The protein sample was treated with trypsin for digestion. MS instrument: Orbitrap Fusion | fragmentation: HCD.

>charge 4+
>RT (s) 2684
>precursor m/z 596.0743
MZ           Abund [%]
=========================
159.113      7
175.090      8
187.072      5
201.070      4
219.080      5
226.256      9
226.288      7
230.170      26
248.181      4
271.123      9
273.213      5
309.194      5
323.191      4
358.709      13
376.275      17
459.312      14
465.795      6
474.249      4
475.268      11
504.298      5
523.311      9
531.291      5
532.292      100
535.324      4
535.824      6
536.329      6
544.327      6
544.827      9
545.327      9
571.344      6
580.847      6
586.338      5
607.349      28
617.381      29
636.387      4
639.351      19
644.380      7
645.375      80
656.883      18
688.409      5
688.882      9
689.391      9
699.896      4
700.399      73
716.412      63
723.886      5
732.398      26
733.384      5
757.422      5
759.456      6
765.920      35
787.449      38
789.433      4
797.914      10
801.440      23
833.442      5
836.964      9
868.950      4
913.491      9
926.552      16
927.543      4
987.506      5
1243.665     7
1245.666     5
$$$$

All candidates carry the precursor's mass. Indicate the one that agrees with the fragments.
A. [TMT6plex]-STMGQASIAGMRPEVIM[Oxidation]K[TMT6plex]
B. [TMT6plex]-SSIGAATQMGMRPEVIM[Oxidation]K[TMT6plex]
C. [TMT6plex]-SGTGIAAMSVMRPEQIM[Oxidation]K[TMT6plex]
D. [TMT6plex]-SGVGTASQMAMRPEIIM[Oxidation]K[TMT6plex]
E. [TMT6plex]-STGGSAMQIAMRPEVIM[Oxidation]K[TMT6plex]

Choice C, [TMT6plex]-SGTGIAAMSVMRPEQIM[Oxidation]K[TMT6plex].

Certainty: near certain
Interpreted peaks:
201.070,MS-H2O internal
219.080,MS internal
230.170,cleaved tag
376.275,y(1)
459.312,y(2)-CH4SO
474.249,SVMR internal
475.268,b(3)
504.298,a(4)
523.311,y(2)
532.292,b(4)
607.349,y(8)-CH4SO^2+
617.381,a(5)
636.387,y(3)
639.351,y(8)^2+
645.375,b(5)
656.883,y(9)-CH4SO^2+
688.882,y(9)^2+
700.399,y(10)-CH4SO^2+
716.412,b(6)
723.886,y(10)-NH3^2+
732.398,y(10)^2+
759.456,a(7)
765.920,y(11)-CH4SO^2+
787.449,b(7)
797.914,y(11)^2+
801.440,y(12)-CH4SO^2+
833.442,y(12)^2+
868.950,y(13)^2+
926.552,y(6)-CH4SO
987.506,b(9)-H2O